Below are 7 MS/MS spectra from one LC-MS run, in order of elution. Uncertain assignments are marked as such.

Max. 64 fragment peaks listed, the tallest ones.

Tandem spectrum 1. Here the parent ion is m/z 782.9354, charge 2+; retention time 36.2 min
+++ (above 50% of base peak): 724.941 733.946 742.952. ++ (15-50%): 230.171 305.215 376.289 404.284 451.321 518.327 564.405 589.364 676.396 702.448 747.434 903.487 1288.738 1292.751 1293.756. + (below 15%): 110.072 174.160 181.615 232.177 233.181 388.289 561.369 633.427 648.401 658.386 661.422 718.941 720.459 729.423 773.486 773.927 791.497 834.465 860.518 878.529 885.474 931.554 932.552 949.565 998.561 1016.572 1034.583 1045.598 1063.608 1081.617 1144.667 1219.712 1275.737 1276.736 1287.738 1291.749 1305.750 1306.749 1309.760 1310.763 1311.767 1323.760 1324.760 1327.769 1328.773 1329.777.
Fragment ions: y1 +K(+304.21) 451.321 | y2 +L 564.405 | b1 +(+304.21)-V 404.284 | b2 +N 518.327 | b3 +A 589.364 | b4 +S 676.396 | b5 +A 747.434 | b6 +S 834.465 | y3-H3PO4 633.427 | y4-H3PO4 720.459 | y5-H3PO4 791.497 | y6-H3PO4 878.529 | y7-H3PO4 949.565 | y8-H3PO4 1063.608 | b4-H2O 658.386 | b5-H2O 729.423 | b7-H3PO4 903.487 | b8-H3PO4 1016.572 | a1 376.289 | a3 561.369 | a4 648.401 | prec-H3PO4^2 733.946 | prec-H2O^2 773.927 | whole tag 305.215
Interpretation: (+304.21)-VNASASS(+79.97)LK(+304.21) (confidence 0.99)
Mods: a TMTpro tag on the N-terminus, phosphorylation on S7 and a TMTpro tag on K9
Calculated monoisotopic mass: 1563.8519 Da
Matched intensity: 49%

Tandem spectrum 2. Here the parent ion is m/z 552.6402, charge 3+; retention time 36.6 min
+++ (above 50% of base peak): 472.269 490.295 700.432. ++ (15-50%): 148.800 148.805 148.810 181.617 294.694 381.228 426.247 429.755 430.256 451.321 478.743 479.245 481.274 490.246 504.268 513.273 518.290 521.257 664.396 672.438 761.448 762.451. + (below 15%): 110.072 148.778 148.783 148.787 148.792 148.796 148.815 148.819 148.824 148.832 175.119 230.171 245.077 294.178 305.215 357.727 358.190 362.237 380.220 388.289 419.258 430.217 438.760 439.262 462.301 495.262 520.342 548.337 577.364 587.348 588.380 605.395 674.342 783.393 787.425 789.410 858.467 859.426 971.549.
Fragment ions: y1 +K(+304.21) 451.321 | y5 859.426 | y5^2 430.217 | y6^2 +P 478.743 | b1 +(+304.21)-G 362.237 | b2 +G 419.258 | b3 +A 490.295 | b4 +P 587.348 | b5 +L 700.432 | y2-H3PO4 520.342 | y3-H3PO4 577.364 | y4-H3PO4 664.396 | y5-H3PO4 761.448 | y5-H3PO4^2 381.228 | y6-H3PO4^2 429.755 | a3 462.301 | a5 672.438 | whole tag 305.215
Interpretation: (+304.21)-GGAPLPPSGS(+79.97)K(+304.21) (confidence 0.95)
Mods: a TMTpro tag on the N-terminus, phosphorylation on S10 and a TMTpro tag on K11
Calculated monoisotopic mass: 1654.8941 Da
Matched intensity: 38%

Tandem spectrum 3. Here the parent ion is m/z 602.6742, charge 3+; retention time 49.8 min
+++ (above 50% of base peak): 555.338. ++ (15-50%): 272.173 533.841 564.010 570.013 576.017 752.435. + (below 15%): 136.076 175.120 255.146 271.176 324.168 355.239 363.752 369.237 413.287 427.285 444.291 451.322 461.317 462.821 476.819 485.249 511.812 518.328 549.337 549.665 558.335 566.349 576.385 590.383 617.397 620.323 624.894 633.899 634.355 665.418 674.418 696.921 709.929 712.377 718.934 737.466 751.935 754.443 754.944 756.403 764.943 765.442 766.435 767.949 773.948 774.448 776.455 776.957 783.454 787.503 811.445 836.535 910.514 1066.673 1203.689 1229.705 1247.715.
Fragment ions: y1 +R 175.120 | y2 +P 272.173 | b1 +(+304.21)-R 461.317 | b5^2 427.285 | b6^2 +V 476.819 | b7 +N 1066.673 | b7^2 533.841 | b8^2 +L 590.383 | b9^2 +S 633.899 | y2-NH3 255.146 | y7-H3PO4 756.403 | y12-H3PO4 1247.715 | b2-NH3^2 271.176 | b4-NH3 737.466 | b4-NH3^2 369.237 | b5-NH3 836.535 | b9-H2O^2 624.894 | b11-H3PO4^2 718.934 | prec-H3PO4^3 570.013
Interpretation: (+304.21)-RPPVVVNLSTS(+79.97)PR (confidence 0.95)
Mods: a TMTpro tag on the N-terminus and phosphorylation on S11
Calculated monoisotopic mass: 1804.9885 Da
Matched intensity: 34%

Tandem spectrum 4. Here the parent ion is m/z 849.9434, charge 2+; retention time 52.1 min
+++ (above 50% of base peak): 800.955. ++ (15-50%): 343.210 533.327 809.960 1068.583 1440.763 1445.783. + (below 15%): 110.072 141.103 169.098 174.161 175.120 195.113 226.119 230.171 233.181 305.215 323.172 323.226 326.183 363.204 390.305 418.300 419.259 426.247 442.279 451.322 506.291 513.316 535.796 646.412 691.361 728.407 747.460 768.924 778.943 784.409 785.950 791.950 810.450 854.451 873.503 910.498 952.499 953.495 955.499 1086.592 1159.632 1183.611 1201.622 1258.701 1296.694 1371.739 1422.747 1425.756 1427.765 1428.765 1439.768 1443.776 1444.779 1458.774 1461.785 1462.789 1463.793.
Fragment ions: y1 +R 175.120 | y3 +PA 343.210 | y4 +V 442.279 | y5 +A 513.316 | y8 +GGT 728.407 | b1 +(+304.21)-L 418.300 | b2 +D 533.327 | b3 +L 646.412 | b4 +T 747.460 | y3-NH3 326.183 | y10-H3PO4 854.451 | y11-H3PO4 955.499 | y12-H3PO4 1068.583 | y13-H3PO4 1183.611 | b6-H3PO4 873.503 | b10-H3PO4 1159.632 | b11-H3PO4 1258.701 | a1 390.305 | prec-H3PO4^2 800.955 | internal PA-CO 141.103 | internal PA 169.098 | whole tag 305.215
Interpretation: (+304.21)-LDLTGS(+79.97)GGTAVPAR (confidence 0.98)
Mods: a TMTpro tag on the N-terminus and phosphorylation on S6
Calculated monoisotopic mass: 1697.8674 Da
Matched intensity: 53%

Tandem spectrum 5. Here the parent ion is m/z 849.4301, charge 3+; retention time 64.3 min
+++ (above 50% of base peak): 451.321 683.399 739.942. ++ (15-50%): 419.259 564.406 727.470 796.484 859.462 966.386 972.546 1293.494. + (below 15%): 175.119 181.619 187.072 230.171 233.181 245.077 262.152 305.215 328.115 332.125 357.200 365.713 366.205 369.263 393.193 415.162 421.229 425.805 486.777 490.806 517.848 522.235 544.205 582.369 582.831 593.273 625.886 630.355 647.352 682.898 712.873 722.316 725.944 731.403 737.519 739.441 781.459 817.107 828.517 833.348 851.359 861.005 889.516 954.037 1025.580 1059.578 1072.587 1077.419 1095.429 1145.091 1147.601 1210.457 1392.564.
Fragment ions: y1 +K(+304.21) 451.321 | y2 +I 564.406 | y3 +Y 727.470 | y4 +T 828.517 | y6 +DE 1072.587 | b1 +(+304.21)-N 419.259 | b3 +PN 630.355 | b4 +T 731.403 | b5 +Q 859.462 | b6 +L 972.546 | b7 +S 1059.578 | whole tag 305.215
Interpretation: (+304.21)-NPNTQLSTS(+79.97)FDETYIK(+304.21) (confidence 0.65); or (+304.21)-NPNTQLST(+79.97)SFDETYIK(+304.21) (confidence 0.30)
The peaks do not settle the modification site.

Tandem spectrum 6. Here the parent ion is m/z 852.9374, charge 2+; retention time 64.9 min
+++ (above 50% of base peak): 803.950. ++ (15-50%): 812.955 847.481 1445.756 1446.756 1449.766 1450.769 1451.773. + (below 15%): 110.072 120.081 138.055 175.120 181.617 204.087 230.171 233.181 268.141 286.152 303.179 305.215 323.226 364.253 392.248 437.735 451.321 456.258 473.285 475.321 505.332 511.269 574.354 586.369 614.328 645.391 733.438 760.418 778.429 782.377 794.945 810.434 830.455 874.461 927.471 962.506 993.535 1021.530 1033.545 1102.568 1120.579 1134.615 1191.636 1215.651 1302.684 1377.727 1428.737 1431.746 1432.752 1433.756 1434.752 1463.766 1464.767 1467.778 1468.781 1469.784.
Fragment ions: y1 +R 175.120 | y2 +Q 303.179 | y4 +GI 473.285 | y5 +I 586.369 | y6 +F 733.438 | y7 +N 847.481 | y8 +D 962.506 | y9 +A 1033.545 | b1 +(+304.21)-S 392.248 | b2 +L 505.332 | y2-NH3 286.152 | y4-NH3 456.258 | y7-NH3 830.455 | y10-H3PO4 1102.568 | y11-H3PO4 1215.651 | b3-H3PO4 574.354 | b4-H3PO4 645.391 | b5-H3PO4 760.418 | b6-H3PO4 874.461 | b7-H3PO4 1021.530 | b8-H3PO4 1134.615 | b9-H3PO4 1191.636 | a1 364.253 | prec-H3PO4^2 803.950 | imm(F) 120.081 | whole tag 305.215
Interpretation: (+304.21)-SLS(+79.97)ADNFIGIQR (confidence 0.99)
Mods: a TMTpro tag on the N-terminus and phosphorylation on S3
Calculated monoisotopic mass: 1703.8568 Da
Matched intensity: 50%

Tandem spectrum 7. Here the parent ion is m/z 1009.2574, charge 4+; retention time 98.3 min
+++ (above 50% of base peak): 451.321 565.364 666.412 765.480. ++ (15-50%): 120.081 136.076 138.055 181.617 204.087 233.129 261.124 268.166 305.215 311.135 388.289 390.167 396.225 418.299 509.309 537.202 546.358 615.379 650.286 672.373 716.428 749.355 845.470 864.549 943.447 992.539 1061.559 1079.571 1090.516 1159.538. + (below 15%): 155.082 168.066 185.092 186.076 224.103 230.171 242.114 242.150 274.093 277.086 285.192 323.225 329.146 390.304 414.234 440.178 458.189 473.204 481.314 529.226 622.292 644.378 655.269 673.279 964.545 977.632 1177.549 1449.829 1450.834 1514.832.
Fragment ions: y1 +K(+304.21) 451.321 | y2 +N 565.364 | y3 +T 666.412 | y4 +V 765.480 | y5 +V 864.549 | y6 +L 977.632 | b1 +(+304.21)-L 418.299 | b2 +Q 546.358 | b5 +S(+79.97)TE 943.447 | b6 +F 1090.516 | b7 +S 1177.549 | y10-CH4SO 1449.829 | b3-H3PO4 615.379 | b4-H3PO4 716.428 | b5-H3PO4 845.470 | b6-H3PO4 992.539 | b7-H3PO4 1079.571 | b7-H2O 1159.538 | a1 390.304 | internal PG 155.082 | internal SP 185.092 | internal PSG-H2O 224.103 | internal YP-CO 233.129 | internal PSG 242.114 | internal LQ 242.150 | internal YP 261.124 | internal PGL 268.166 | internal EM(+15.99) 277.086 | internal SPSG 329.146 | internal PYE 390.167 | internal PGLQ 396.225 | internal VVTN 414.234 | internal PSGSE 458.189 | internal PGLQI 509.309 | internal PSGSEA 529.226 | internal PYEM(+15.99) 537.202 | internal PYEM(+15.99)L 650.286 | internal PGLQIY 672.373 | internal PYEM(+15.99)LV 749.355 | imm(F) 120.081 | imm(Y) 136.076 | whole tag 305.215 | y10-CH4SO isotope 1450.834
Interpretation: (+304.21)-LQS(+79.97)TEFSPSGSEAGSPGLQIYPYEM(+15.99)LVVTNK(+304.21) (confidence 0.80); or (+304.21)-LQST(+79.97)EFSPSGSEAGSPGLQIYPYEM(+15.99)LVVTNK(+304.21) (confidence 0.10)
The peaks do not settle the modification site.

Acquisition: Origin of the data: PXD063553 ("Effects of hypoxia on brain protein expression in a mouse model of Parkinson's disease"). The sample comes from Mus musculus. Substantia nigra lysed in urea/SDS EPPS buffer, reduced, alkylated, SP3 cleanup, Lys-C/trypsin digestion, TMTpro labelling and pooling; Fe-NTA phosphopeptide enrichment, flow-through for total proteome with basic reversed-phase fractionation; Orbitrap Fusion Lumos/Eclipse LC-MS/MS. Conditions of this sample: strain: C57BL/6J; material: substantia nigra; extract: phosphopeptide enrichment (Fe-NTA); method: TMTpro multiplex, Orbitrap LC-MS/MS; mixed conditions: alpha-synuclein monomer or preformed fibril injection, normoxia (21% oxygen) or hypoxia (11% oxygen). Proteolytic enzyme: trypsin. Dissociation method: HCD.